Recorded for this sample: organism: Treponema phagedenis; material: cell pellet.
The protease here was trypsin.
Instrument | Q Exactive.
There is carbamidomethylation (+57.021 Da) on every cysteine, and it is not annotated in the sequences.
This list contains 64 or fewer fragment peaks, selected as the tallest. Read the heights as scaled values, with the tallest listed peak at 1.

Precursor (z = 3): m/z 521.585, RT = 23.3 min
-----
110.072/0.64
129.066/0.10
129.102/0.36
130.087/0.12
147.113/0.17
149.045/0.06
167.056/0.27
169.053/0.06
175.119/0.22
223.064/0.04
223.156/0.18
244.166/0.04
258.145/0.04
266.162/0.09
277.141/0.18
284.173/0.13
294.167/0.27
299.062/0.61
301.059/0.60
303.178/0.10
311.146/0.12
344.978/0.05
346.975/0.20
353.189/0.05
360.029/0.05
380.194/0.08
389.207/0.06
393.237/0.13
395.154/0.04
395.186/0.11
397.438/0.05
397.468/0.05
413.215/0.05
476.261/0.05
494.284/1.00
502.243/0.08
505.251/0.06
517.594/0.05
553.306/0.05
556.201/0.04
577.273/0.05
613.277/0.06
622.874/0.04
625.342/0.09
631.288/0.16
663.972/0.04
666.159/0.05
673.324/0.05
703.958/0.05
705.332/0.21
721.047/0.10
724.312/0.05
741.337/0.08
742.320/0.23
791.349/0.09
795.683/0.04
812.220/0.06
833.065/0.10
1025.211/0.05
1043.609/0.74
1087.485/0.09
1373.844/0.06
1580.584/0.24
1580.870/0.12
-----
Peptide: AGPLHDNVQESMHK 0.99
Modifications: none
Bonds covered: 7 of 13
From protein: IMP dehydrogenase (FUT82_03890, A0A0B7H1R5)
Residues: 440-453
Specificity: one end was not made by the enzyme
What each peak is: 110.072 -> imm(H); 129.066 -> b2; 129.102 -> y1-H2O; 130.087 -> y1-NH3; 147.113 -> y1; 266.162 -> y2-H2O; 284.173 -> y2; 476.261 -> b5; 502.243 -> y4; 577.273 -> internal PLHDN; 613.277 -> y5-H2O; 631.288 -> y5; 705.332 -> b7; 741.337 -> y6-H2O; 742.320 -> y6-NH3; 1087.485 -> y9